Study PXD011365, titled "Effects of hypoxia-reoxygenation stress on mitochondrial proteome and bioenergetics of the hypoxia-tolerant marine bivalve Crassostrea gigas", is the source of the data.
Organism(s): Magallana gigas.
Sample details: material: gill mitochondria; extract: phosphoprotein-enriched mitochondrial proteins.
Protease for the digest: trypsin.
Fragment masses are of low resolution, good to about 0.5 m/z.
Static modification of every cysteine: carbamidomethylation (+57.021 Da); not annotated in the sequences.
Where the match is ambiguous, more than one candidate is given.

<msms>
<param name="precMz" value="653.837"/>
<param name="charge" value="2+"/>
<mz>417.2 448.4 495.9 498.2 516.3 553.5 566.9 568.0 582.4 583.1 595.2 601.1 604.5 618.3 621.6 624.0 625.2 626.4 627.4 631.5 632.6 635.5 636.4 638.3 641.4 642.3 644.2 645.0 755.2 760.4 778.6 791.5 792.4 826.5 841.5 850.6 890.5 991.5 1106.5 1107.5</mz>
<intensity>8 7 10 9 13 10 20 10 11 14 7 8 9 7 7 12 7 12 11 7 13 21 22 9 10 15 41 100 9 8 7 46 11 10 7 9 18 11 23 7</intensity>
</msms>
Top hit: VTDTVDDITTVK (99%)
Formula: C55H95N13O23; Theoretical neutral mass: 1305.6664 Da; Backbone bonds with an ion: 7 of 11; Precursor neutral mass: 1305.659 Da
Annotation:
m/z 448.4: y4
m/z 791.5: y7 +DDI
m/z 890.5: y8 +V
m/z 991.5: y9 +T
m/z 1106.5: y10 +D
m/z 604.5: y11^2+ +T
m/z 417.2: b4
m/z 516.3: b5 +V
m/z 631.5: b6 +D
m/z 498.2: b5-H2O
m/z 841.5: b8-H2O
m/z 645.0: prec-H2O^2+
m/z 792.4: y7 13C
m/z 1107.5: y10 13C